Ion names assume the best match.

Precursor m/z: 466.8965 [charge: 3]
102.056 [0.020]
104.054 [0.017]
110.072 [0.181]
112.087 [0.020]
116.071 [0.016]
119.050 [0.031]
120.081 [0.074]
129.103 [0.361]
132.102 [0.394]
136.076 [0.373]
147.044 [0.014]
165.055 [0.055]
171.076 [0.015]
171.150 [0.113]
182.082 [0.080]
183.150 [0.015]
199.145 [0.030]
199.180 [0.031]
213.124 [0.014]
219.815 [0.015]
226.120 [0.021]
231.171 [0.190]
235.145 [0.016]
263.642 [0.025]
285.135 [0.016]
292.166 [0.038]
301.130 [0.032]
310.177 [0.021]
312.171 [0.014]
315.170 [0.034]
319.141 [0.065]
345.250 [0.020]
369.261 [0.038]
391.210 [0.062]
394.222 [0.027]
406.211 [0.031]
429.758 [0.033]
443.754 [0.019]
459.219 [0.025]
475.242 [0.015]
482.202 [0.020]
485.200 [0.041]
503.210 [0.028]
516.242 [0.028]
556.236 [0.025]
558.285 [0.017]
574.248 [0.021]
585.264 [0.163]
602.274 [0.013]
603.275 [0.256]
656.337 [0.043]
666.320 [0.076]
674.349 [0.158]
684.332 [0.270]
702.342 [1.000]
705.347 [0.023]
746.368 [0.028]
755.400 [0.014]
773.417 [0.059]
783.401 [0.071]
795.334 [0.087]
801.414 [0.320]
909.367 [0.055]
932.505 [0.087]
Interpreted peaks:
y1 +Y: 182.08
y2 +H: 319.14
y3 +Y: 482.20
y6 +PSE: 795.33
y7 +N: 909.37
b2 +VV: 199.15
y2-H2O: 301.13
a2: 171.15
Imm-E: 102.06
Imm-H: 110.07
Imm-Y: 136.08
What it could be:
1. VVYKNPSEYHY (0.99)
Mods: none | Chemical formula: C66H91N15O19 | Theoretical neutral mass: 1397.6616 Da | Intensity explained: 19% | Cleavages seen: 6 of 10 | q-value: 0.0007 | Source protein: Ribonuclease P protein subunit p14 (RPP14, O95059) | Measured neutral mass: 1397.668 Da | Stretches of unproven order: Y3-K4, P6-E8
Probably co-isolated: KADGSGSVVL (2+, m/z 466.76): y1 132.10, y2 231.17, b3 315.17, b5 459.22, b6 516.24, b7 603.28, b8 702.34, b9 801.41

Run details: Organism: Homo sapiens. Digestion: none; peptides measured without protease treatment. Instrument = orbitrap.